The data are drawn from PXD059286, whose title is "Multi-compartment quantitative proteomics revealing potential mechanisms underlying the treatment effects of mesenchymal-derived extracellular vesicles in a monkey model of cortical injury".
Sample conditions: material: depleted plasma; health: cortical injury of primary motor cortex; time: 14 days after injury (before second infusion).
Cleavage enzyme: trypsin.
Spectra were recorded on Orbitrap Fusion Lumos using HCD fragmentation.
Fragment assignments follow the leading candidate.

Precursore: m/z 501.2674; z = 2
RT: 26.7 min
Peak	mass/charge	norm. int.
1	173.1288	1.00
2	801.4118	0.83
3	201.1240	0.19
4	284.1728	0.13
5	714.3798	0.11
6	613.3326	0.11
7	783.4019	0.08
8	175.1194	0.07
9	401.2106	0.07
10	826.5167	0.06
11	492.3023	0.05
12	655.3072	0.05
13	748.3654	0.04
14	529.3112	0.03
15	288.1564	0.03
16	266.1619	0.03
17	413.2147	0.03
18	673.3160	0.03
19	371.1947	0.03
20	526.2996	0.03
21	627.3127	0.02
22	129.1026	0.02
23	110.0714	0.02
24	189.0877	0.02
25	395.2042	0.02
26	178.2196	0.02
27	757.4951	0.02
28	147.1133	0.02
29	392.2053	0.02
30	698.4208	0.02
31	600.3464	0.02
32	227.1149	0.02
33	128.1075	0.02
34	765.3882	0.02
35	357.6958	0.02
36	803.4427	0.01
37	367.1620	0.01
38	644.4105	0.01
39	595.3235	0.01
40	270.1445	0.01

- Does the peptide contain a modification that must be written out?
  No, there is none to report.

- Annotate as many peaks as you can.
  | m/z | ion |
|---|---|
| 173.13 | a_2 |
| 801.41 | y_7 |
| 201.12 | b_2 |
| 284.17 | y_2 |
| 714.38 | y_6 |
| 613.33 | y_5 |
| 783.40 | y_7-18 |
| 401.21 | y_7^2 |
| 288.16 | b_3 |
| 266.16 | y_2-18 |
| 413.21 | y_3 |
| 371.19 | b_4-18 |
| 526.30 | y_4 |
| 129.10 | y_1-18 |
| 110.07 | immonium H |
| 189.09 | int ST |
| 395.20 | y_3-18 |
| 147.11 | y_1 |
| 392.21 | y_7-18^2 |
| 357.70 | y_6^2 |
| 595.32 | y_5-18 |
| 270.14 | b_3-18 |

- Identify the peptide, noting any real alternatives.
  - SISTSLEHK: 99%
Probable second peptide in the scan: SRIEVLKR, charge 2, m/z 500.82; its peaks: y_1 175.12, y_5 644.41, b_6 698.42, y_6 757.50, b_7 826.52